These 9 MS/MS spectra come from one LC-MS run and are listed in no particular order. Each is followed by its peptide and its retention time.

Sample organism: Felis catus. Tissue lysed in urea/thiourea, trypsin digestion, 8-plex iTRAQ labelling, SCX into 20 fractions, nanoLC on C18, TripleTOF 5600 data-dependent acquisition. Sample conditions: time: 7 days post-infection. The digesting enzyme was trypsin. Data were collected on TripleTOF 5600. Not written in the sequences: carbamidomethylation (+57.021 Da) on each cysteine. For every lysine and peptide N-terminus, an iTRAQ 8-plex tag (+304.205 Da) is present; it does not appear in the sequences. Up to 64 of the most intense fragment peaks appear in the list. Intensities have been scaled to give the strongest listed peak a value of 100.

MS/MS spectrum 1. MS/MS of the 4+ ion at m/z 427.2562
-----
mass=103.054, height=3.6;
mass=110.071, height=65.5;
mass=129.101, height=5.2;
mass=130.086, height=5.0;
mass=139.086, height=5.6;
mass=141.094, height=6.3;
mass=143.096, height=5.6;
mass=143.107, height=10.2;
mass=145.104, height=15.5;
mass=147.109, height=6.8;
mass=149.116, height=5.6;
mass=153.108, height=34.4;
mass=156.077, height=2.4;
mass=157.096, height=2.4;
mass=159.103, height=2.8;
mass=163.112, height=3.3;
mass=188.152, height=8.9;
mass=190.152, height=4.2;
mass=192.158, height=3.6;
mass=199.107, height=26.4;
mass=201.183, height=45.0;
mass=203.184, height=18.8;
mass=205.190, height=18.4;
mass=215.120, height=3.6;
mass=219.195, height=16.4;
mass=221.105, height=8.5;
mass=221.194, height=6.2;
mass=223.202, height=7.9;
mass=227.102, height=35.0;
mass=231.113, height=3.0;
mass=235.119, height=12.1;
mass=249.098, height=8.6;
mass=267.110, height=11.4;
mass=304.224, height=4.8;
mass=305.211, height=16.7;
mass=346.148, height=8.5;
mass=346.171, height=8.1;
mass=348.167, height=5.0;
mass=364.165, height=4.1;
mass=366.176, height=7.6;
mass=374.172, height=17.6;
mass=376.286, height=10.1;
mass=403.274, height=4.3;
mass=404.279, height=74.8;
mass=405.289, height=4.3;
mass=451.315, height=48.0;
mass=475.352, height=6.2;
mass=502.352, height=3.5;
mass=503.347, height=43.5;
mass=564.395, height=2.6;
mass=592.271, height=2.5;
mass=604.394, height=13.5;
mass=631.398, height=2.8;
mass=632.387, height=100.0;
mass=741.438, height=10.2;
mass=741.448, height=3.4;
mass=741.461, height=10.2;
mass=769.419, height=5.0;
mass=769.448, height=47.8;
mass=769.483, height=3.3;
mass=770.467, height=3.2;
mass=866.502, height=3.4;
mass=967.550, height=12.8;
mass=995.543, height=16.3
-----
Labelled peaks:
ion	m/z
y1 +K	451.315
y2 +L	564.395
b1 +V	404.279
b2 +V	503.347
b3 +E	632.387
b4 +H	769.448
b5 +P	866.502
b6 +E	995.543
a1	376.286
a2	475.352
a3	604.394
a4	741.448
a6	967.550
int PE-28	199.107
int PE	227.102
int HP	235.119
int VEH-18	348.167
int VEH	366.176
imm H	110.071
whole tag	305.211
Top candidate: VVEHPEFLK (near certain, 99%)
Eluted at 29.8 min

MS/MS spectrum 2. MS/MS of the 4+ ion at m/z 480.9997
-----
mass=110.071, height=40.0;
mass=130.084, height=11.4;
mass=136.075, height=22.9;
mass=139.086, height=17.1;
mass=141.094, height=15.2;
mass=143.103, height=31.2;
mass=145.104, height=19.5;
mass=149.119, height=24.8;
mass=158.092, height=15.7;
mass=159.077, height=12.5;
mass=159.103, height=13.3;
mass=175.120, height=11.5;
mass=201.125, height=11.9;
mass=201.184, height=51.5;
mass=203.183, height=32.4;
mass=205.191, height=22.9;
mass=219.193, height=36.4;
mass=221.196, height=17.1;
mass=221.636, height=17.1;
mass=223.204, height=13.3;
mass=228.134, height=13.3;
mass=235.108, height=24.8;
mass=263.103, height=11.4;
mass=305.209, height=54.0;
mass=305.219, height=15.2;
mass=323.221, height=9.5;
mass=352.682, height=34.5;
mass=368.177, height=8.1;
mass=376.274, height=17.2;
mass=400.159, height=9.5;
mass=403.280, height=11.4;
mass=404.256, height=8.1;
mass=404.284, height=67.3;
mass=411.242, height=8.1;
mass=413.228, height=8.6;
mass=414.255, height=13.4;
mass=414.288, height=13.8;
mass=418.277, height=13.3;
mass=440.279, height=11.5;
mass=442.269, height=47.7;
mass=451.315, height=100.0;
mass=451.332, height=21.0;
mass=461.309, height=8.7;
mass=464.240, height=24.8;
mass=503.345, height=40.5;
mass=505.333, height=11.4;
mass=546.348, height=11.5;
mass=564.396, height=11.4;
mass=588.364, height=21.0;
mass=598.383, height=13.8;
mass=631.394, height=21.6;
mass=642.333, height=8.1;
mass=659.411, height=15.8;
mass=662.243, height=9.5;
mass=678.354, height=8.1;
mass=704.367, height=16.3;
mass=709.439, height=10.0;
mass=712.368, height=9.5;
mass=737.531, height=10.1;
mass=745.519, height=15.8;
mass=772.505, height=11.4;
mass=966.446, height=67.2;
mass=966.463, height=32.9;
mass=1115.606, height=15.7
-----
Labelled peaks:
ion	m/z
y1 +K	451.315
y2 +F	598.383
b1 +H	442.269
b1(2+)	221.636
b3 +FD	704.367
b3(2+)	352.682
b5 +FD	966.463
imm H	110.071
whole tag	305.209
Top candidate: HFDFDLEDFK (very likely, 95%)
Eluted at 42.1 min

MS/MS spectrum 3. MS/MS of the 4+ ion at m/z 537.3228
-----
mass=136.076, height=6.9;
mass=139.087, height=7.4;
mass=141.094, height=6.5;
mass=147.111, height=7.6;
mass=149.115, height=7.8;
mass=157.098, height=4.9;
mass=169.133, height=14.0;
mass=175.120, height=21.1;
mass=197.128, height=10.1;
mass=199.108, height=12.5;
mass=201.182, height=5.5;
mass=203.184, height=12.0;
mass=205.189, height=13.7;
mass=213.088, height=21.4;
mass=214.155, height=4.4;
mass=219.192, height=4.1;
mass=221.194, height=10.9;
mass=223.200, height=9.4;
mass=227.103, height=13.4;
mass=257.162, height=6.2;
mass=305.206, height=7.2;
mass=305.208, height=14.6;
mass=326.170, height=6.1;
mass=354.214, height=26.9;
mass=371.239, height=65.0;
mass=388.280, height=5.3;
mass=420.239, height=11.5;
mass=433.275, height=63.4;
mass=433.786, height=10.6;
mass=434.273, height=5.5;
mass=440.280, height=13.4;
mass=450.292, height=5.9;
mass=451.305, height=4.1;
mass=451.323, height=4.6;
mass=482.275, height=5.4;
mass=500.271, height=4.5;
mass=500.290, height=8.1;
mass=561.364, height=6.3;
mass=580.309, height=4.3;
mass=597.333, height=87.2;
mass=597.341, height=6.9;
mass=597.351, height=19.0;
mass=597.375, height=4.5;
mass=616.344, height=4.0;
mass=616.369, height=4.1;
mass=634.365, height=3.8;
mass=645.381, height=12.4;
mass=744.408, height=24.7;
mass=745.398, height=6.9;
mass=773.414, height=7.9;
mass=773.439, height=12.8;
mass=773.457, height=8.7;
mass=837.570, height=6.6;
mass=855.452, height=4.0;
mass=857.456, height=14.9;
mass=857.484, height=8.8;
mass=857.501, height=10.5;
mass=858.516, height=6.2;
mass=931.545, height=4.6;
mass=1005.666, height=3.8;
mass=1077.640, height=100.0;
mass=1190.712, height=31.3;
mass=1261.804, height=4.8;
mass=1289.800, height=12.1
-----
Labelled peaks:
ion	m/z
y1 +R	175.120
y3 +PV	371.239
y4 +E	500.290
y5 +P	597.333
y6 +F	744.408
y7 +L	857.484
y12(2+)	857.501
b1 +Q	433.275
b4 +KPD	1077.640
b5 +I	1190.712
b6 +V	1289.800
y2-17	257.162
y3-17	354.214
y4-18	482.275
y5-17	580.309
y7-18(2+)	420.239
a2	837.570
a6	1261.804
int PV-28	169.133
int PV	197.128
int PE-28	199.108
int PD	213.088
int PE	227.103
int PDI	326.170
int KPD	645.381
Top candidate: QKPDIVLFPEPVR (near certain, 99%)
Eluted at 37.2 min

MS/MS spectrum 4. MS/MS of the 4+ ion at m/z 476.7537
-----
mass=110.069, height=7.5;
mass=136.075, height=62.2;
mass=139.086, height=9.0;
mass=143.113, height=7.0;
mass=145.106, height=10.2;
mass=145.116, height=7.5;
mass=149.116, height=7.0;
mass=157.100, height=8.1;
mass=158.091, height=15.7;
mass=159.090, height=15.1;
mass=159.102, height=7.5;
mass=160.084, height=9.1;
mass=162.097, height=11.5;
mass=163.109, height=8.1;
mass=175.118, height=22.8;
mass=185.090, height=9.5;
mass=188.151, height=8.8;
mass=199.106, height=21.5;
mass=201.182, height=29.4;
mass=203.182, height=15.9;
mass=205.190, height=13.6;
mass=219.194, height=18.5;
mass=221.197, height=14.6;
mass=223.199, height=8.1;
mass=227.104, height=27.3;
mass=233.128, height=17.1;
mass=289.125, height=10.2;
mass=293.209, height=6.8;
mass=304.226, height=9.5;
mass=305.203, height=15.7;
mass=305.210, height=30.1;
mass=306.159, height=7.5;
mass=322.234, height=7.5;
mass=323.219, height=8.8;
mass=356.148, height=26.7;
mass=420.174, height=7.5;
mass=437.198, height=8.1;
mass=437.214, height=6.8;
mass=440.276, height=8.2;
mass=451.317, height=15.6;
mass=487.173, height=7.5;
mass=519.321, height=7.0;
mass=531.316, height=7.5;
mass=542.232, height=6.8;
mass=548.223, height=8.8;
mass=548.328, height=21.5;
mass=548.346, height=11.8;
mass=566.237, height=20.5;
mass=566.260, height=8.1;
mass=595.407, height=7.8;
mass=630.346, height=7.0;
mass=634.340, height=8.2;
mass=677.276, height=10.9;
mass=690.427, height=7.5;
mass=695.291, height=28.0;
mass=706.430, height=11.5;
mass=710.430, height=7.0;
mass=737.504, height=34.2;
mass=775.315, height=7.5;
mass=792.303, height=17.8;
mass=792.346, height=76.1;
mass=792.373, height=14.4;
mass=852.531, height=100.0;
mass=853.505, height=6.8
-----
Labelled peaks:
ion	m/z
y1 +R	175.118
y2 +M	306.159
y3 +M	437.198
y4 +E	566.237
y5 +E	695.291
y6 +P	792.346
b1 +K	737.504
b2 +D	852.531
y1-17	158.091
y3-17	420.174
y4-18	548.223
y5-18	677.276
y6-17	775.315
b4-17(2+)	548.328
int PE-28	199.106
int PE	227.104
imm Y	136.075
whole tag	305.210
Top candidate: KDPYPEEMMR (very likely, 90%)
Eluted at 25.9 min

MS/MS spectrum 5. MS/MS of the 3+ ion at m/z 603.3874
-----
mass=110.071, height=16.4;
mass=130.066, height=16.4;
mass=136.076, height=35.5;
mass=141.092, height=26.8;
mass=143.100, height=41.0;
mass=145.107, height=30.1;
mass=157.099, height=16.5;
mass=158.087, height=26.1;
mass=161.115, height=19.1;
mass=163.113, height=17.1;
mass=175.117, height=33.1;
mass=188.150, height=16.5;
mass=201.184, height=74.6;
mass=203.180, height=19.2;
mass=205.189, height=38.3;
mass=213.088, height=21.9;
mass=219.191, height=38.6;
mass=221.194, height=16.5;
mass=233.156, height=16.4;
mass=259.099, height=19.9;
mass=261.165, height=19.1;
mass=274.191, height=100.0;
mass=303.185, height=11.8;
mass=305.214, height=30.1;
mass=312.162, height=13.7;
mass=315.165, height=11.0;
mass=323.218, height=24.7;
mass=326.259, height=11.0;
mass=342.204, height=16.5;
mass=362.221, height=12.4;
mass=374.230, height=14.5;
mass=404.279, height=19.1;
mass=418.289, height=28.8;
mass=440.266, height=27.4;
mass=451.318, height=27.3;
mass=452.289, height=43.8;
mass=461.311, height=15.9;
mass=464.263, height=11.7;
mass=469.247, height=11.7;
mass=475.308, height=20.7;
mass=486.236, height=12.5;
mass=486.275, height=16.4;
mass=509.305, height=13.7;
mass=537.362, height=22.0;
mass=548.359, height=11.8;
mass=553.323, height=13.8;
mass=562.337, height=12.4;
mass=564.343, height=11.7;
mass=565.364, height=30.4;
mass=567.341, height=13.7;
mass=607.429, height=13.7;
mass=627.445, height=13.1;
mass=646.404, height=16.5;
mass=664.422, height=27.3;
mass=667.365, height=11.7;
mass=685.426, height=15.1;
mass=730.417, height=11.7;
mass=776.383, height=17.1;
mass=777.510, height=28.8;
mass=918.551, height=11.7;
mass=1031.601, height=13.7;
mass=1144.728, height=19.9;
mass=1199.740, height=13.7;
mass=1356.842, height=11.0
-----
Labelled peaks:
ion	m/z
y1 +R	175.117
y2 +V	274.191
y4 +PD	486.275
y5 +K	918.551
y7 +IL	1144.728
b1 +F	452.289
b2 +L	565.364
b3 +V	664.422
b4 +I	777.510
y4-17	469.247
y7-17(2+)	564.343
a2	537.362
Top candidate: FLVILKPDVR (near certain, 99%)
Eluted at 44.8 min

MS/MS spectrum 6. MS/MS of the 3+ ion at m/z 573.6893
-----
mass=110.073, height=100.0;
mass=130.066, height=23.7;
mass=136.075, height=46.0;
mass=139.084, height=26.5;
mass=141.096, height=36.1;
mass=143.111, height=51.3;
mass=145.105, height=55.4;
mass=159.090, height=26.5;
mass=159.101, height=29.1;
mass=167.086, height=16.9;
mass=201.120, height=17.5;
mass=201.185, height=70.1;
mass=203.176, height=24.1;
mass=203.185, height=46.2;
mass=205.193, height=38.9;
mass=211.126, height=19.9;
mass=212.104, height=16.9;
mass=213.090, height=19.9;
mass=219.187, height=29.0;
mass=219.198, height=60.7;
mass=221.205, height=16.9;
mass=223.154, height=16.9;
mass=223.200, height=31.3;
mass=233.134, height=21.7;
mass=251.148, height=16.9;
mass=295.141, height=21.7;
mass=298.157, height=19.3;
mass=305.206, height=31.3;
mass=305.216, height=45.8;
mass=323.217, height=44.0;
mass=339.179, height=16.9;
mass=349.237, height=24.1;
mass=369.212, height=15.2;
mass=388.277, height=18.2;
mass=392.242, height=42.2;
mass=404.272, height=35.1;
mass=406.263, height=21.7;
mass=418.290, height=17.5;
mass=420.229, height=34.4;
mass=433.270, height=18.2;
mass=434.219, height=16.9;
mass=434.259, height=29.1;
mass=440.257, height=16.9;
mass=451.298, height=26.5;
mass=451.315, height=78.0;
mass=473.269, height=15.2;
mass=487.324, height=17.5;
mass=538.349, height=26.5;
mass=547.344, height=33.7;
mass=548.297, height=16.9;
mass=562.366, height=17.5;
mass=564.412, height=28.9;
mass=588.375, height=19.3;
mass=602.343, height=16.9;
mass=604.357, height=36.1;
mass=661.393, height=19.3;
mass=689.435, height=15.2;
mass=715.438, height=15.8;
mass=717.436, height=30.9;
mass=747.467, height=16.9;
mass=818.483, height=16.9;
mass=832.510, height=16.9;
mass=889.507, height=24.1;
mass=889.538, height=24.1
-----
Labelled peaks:
ion	m/z
y1 +K	451.315
y2 +I	564.412
y5(2+) +TVH	451.298
b1 +E	434.259
b2 +L	547.344
b3 +G	604.357
b4 +I	717.436
b5 +T	818.483
a1	406.263
imm H	110.073
Top candidate: ELGITTVHIK (near certain, 99%)
Eluted at 34.6 min

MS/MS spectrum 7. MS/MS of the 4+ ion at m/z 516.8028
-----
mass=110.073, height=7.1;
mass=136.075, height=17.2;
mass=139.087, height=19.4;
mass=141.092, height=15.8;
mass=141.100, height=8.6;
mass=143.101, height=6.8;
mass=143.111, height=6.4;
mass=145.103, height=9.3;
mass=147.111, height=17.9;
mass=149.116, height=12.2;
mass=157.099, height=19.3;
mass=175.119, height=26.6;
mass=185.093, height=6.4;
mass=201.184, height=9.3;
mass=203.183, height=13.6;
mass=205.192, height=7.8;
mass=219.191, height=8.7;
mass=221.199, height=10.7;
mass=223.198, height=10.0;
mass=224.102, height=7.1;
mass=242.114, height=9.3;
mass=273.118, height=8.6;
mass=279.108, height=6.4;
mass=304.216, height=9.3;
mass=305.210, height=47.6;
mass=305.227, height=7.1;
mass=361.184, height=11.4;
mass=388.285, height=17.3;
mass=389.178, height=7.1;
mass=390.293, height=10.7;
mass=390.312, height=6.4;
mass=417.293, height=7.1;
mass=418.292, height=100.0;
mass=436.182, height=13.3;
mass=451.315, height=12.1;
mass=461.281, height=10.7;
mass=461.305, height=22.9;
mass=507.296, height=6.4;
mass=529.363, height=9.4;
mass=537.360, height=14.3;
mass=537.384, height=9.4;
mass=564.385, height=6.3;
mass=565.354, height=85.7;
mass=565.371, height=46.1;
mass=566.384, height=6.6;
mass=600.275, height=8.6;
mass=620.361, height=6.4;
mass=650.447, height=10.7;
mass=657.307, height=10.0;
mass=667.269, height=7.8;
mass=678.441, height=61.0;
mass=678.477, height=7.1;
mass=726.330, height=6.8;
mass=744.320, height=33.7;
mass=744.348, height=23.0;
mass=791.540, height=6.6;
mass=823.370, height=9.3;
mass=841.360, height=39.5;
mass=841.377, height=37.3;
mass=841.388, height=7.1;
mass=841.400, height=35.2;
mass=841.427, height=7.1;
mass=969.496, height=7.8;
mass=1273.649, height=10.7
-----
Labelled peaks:
ion	m/z
y1 +R	175.119
y4 +FYD	600.275
y5 +G	657.307
y6 +S	744.320
y7 +P	841.388
b1 +L	418.292
b2 +F	565.371
b3 +I	678.441
b4 +I	791.540
y2-17	273.118
y3-17	436.182
y6-18	726.330
y7-18	823.370
a2	537.360
a3	650.447
int PSG-18	224.102
int PSG	242.114
int PSGFYD	667.269
imm Y	136.075
Top candidate: LFIIKPSGFYDR (near certain, 99%)
Eluted at 43.2 min

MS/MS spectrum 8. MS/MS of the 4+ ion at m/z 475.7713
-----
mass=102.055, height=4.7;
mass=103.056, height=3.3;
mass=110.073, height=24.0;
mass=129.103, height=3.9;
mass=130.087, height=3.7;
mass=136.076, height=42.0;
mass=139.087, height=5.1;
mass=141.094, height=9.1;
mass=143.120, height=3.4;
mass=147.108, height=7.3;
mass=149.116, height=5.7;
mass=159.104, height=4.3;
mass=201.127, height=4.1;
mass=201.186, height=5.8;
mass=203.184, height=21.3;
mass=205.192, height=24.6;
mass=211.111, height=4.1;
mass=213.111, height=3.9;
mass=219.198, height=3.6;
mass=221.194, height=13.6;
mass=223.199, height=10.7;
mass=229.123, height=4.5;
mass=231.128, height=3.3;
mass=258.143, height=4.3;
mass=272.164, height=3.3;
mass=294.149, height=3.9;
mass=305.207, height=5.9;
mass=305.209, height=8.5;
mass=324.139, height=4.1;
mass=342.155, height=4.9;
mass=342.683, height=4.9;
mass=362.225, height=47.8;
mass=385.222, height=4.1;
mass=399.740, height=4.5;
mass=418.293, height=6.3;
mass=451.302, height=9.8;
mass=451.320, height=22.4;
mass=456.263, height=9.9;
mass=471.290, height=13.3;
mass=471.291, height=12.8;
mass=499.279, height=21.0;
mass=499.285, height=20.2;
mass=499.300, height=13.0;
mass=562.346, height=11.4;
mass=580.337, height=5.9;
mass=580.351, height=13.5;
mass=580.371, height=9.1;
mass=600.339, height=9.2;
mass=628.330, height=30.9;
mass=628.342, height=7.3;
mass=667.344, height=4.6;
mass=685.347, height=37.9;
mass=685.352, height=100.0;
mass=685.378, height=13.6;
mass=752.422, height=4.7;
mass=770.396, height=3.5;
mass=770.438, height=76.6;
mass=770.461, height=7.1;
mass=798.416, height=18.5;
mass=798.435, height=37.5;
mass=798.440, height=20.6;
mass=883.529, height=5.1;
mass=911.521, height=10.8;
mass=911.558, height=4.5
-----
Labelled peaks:
ion	m/z
y1 +K	451.320
y2 +E	580.351
b1 +G	362.225
b2 +H	499.300
b3 +E	628.330
b4 +G	685.352
b5 +I	798.440
b6 +L	911.521
b6(2+)	456.263
y2-18	562.346
b4-18	667.344
a2	471.291
a3	600.339
a5	770.438
a6	883.529
imm E	102.055
imm H	110.073
imm Y	136.076
whole tag	305.209
Top candidate: GHEGILYFVEK (near certain, 99%)
Eluted at 38.6 min

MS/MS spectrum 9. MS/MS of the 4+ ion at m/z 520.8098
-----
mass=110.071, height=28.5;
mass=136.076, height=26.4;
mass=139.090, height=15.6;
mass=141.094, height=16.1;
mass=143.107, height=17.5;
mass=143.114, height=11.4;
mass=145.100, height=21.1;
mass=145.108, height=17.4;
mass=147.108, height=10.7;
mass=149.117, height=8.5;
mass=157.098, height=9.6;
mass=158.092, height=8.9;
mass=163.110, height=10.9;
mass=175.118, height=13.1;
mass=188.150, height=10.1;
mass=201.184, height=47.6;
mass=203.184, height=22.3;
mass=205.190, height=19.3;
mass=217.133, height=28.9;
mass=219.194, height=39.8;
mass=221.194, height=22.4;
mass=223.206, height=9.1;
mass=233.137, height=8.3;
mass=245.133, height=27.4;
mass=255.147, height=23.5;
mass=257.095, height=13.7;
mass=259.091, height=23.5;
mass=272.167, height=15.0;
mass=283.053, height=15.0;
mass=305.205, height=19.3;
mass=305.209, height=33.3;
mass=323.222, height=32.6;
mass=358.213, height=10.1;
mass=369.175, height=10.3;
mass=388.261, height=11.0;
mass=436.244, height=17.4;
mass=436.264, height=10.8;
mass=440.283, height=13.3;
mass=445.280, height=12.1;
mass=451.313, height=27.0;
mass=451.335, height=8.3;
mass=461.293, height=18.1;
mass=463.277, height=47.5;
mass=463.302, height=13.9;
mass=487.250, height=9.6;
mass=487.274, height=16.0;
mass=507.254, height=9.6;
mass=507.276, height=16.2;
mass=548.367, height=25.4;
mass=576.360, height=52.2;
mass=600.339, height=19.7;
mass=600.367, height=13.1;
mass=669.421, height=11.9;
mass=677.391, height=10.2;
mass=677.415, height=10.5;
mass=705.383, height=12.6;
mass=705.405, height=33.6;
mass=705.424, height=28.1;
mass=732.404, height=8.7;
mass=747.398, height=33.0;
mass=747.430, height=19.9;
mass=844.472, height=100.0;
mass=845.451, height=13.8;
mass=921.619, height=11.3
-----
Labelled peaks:
ion	m/z
y1 +R	175.118
y2 +P	272.167
y4 +TN	487.250
y5 +I	600.339
y6 +F	747.430
y7 +P	844.472
b2 +TG	463.277
b3 +L	576.360
b4 +E	705.405
y1-17	158.092
y2-17	255.147
b2-18	445.280
a3	548.367
whole tag	305.209
Top candidate: TGLEVKPFITNPR (near certain, 99%)
Eluted at 33.2 min